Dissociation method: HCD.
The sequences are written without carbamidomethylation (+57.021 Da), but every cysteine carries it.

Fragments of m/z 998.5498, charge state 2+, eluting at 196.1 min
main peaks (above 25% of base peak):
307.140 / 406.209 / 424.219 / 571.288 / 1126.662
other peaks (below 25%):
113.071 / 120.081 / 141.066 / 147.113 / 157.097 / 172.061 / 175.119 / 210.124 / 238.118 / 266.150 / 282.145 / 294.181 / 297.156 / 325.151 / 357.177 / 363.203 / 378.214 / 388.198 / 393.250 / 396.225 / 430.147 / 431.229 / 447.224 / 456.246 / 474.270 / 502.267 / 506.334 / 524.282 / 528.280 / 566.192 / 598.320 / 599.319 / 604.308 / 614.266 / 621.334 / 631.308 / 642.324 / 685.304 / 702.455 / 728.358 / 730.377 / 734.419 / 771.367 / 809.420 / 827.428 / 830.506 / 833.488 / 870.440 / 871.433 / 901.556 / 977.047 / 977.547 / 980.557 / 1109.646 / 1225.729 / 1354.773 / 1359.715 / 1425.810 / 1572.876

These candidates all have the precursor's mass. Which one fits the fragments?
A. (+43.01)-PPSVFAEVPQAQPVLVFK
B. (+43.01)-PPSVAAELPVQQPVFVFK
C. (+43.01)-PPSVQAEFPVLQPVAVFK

A, (+43.01)-PPSVFAEVPQAQPVLVFK.

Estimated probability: 99%
Marked peaks:
mz,ion
113.071,a1
120.081,imm F
141.066,b1
147.113,y1
210.124,a2
238.118,b2
294.181,y2
297.156,a3
307.140,b3-H2O
325.151,b3
393.250,y3
396.225,a4
406.209,b4-H2O
424.219,b4
431.229,int(PSVF)
447.224,int(VFAE)
502.267,int(PSVFA)
506.334,y4
571.288,b5
621.334,int(PQAQPV)
631.308,int(PSVFAE)
642.324,b6
702.455,y6
771.367,b7
830.506,y7
870.440,b8
901.556,y8
1109.646,y10-NH3
1126.662,y10
1225.729,y11
1354.773,y12
1425.810,y13
1572.876,y14